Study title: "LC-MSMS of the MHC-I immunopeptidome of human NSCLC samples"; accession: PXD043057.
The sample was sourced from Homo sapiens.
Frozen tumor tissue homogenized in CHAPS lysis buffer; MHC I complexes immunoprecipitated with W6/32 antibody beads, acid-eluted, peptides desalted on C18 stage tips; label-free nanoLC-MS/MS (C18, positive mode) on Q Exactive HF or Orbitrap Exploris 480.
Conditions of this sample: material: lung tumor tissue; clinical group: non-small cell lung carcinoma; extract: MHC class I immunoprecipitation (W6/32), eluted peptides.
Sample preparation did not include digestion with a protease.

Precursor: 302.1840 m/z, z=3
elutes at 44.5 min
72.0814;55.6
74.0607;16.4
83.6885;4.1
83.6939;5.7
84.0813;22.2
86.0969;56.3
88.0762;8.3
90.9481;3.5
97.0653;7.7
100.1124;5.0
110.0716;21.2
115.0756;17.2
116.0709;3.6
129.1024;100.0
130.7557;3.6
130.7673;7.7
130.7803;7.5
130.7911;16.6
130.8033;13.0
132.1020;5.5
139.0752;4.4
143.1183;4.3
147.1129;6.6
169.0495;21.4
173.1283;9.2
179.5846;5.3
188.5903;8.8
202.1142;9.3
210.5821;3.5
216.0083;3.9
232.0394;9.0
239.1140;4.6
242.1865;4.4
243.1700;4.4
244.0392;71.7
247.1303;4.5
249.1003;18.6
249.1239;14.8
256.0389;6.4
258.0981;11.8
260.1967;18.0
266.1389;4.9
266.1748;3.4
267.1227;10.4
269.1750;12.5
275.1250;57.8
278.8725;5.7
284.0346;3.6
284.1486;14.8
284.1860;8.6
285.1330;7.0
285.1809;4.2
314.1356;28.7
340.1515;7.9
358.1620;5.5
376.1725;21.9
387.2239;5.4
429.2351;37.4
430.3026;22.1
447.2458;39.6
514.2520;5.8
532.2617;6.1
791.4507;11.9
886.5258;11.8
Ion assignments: y1 = 132.1020, y2 = 260.1967, y4 = 430.3026, b2 = 275.1250, b3 = 376.1725, b3++ = 188.5903, b5 = 532.2617, b7++ = 387.2239, y2-H2O = 242.1865, y2-NH3 = 243.1700, b3-H2O = 358.1620, b3-H2O++ = 179.5846, b5-H2O = 514.2520, a2 = 247.1303, imm(V) = 72.0814, imm(T) = 74.0607, imm(K-NH3) = 84.0813, imm(L/I) = 86.0969, imm(H) = 110.0716
Candidates:
1) HHTVGLKL: 99%
Modifications: none
Precursor error: +1.3 ppm
Intensity explained: 36%
Bonds covered: 6 of 7
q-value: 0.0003
Source protein: Neuroblast differentiation-associated protein AHNAK (AHNAK, Q09666)
Protein's organism: Homo sapiens